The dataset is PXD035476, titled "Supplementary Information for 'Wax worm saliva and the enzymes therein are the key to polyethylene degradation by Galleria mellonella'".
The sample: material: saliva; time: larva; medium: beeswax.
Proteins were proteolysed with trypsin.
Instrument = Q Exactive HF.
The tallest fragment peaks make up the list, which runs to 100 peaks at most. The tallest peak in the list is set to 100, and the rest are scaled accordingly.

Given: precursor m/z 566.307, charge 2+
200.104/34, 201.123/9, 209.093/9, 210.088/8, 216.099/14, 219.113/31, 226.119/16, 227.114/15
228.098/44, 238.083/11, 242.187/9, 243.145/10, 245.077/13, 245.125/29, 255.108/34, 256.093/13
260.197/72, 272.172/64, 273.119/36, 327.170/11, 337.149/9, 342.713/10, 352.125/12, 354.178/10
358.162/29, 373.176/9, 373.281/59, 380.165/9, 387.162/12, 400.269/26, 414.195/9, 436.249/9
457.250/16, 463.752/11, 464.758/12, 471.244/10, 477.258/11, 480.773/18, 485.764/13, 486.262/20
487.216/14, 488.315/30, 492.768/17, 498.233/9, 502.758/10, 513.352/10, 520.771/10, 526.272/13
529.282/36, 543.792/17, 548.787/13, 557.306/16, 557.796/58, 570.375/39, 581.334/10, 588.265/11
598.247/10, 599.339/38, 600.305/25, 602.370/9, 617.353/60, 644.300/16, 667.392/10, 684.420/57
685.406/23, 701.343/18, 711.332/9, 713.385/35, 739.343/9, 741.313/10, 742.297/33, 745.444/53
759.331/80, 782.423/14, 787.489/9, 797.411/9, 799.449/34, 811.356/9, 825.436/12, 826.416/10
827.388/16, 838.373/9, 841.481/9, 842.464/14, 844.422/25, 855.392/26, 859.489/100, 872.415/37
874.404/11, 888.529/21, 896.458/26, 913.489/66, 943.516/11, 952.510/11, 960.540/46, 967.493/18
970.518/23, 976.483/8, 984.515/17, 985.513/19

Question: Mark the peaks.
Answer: 260.197 y2 +LK, 373.281 y3 +L, 488.315 y4 +D, 617.353 y5 +E, 745.444 y6 +K, 859.489 y7 +N, 960.540 y8 +T, 480.773 y8^2, 273.119 b2 +[+57.0215]-NT, 387.162 b3 +N, 644.300 b5 +KE, 759.331 b6 +D, 380.165 b6^2, 872.415 b7 +L, 242.187 y2-H2O, 599.339 y5-H2O, 841.481 y7-H2O, 842.464 y7-NH3, 943.516 y8-NH3, 255.108 b2-H2O, 256.093 b2-NH3, 498.233 b4-NH3, 741.313 b6-H2O, 742.297 b6-NH3, 855.392 b7-NH3, 967.493 b8-H2O, 245.125 a2, 844.422 a7, 557.306 p-H2O^2, 557.796 p-NH3^2, 216.099 TN internal, 243.145 NK internal, 245.077 ED internal, 358.162 EDL internal, 471.244 EDLL internal, 487.216 NKED internal

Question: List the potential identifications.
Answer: [+57.0215]-NTNKEDLLK
Match confidence: 85%